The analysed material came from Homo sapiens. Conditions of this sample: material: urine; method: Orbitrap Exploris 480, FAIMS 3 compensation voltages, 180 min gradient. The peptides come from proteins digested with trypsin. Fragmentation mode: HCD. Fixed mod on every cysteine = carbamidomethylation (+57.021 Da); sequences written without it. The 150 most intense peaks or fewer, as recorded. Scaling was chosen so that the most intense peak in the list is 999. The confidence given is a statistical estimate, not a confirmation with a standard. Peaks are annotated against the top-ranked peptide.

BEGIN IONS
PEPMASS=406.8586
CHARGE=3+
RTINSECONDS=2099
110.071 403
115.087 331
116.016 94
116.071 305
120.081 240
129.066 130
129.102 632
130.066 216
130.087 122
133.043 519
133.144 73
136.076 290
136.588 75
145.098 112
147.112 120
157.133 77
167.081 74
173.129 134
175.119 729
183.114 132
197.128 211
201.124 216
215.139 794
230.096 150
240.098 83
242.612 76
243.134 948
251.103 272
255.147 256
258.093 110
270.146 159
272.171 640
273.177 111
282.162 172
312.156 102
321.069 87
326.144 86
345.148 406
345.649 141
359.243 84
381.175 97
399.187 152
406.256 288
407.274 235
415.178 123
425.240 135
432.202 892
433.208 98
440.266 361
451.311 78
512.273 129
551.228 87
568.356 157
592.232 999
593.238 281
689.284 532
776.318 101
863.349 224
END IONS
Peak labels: 175.119 y1 +R, 272.171 y2 +P, 136.588 y2(2+), 432.202 y3 +C, 592.232 y4 +C, 689.284 y5 +P, 345.148 y5(2+), 776.318 y6 +S, 863.349 y7 +S, 243.134 b2 +IE, 255.147 y2-NH3, 415.178 y3-NH3, 425.240 b4-H2O, 512.273 b5-H2O, 215.139 a2, 173.129 internal IS-CO, 183.114 internal IS-H2O, 201.124 internal IS, 321.069 internal CC, 133.043 immonium C(cam), 273.177 y2 13C, 345.649 y5(2+) 13C, 433.208 y3 13C, 593.238 y4 13C
Candidate peptides:
1. IEISSPCCPR, 99%
Mods: only the fixed ones
Calculated mass: 1217.5533 Da
Share of listed intensity explained: 58%
Taxon: Homo sapiens
Precursor neutral mass: 1217.554 Da